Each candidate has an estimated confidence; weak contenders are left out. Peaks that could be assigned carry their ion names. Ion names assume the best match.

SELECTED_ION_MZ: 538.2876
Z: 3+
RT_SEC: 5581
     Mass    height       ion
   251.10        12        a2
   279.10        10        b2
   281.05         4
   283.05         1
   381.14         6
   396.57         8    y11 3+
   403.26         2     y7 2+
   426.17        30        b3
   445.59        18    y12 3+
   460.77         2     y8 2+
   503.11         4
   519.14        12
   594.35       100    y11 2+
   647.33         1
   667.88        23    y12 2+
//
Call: DYFPGIDPLLHIGR (confidence 0.90)
PTMs: none; Formula: C76H113N19O20; Calculated monoisotopic mass: 1611.8409 Da; Precursor error: +0.0 ppm; Share of listed intensity explained: 88%; Cleavages seen: 4 of 13; Precursor neutral mass: 1611.841 Da

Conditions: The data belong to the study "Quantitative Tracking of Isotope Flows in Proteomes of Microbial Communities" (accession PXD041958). Sample details: organism: acid mine drainage microbial community; material: biofilm; time: time point 0; setting: laboratory bioreactor, 40 °C, aerobic. The digestion used trypsin. Mass spectrometer: LTQ Orbitrap Velos. Fragmentation method: CID.